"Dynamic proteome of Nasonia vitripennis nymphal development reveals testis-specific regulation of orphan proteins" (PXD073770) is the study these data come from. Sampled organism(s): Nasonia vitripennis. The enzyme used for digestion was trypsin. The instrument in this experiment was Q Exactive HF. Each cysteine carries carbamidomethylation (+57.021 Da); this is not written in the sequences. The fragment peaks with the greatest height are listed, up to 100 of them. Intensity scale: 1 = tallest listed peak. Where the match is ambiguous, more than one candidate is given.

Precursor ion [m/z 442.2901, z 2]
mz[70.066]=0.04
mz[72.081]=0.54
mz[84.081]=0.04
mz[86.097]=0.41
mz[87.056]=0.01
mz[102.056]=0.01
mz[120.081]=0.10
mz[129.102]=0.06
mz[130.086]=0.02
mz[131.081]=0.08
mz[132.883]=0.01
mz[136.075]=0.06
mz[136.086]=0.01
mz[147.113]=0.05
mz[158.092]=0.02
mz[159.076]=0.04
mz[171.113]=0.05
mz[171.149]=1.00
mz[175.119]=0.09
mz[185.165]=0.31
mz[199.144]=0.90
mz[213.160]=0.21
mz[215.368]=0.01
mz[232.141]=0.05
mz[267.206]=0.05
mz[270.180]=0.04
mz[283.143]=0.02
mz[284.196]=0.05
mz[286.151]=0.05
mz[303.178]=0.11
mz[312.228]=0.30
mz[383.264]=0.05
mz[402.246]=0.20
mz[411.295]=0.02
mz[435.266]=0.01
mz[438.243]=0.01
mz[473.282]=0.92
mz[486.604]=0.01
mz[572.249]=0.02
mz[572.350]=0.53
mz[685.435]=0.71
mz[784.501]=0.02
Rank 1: VVLVAVAGR
Confidence in the match: 0.99
Molecular formula: C40H74N12O10
Bonds covered: 8 of 8
Protein match: PurE domain-containing protein (100122105, A0A7M7G957)
Location: 318-326
Measured neutral mass: 882.566 Da
Order taken from the database: none
Fragment ions: 175.12 is y1, 232.14 is y2, 303.18 is y3, 402.25 is y4, 473.28 is y5, 572.35 is y6, 685.44 is y7, 784.50 is y8, 199.14 is b2, 312.23 is b3, 411.30 is b4, 158.09 is y1-NH3, 286.15 is y3-NH3, 171.15 is a2, 171.11 is internal VA, 185.17 is internal VL-CO, 213.16 is internal VL, 270.18 is internal VAV, 284.20 is internal LVA, 383.26 is internal VLVA, 72.08 is immonium V, 86.10 is immonium L/I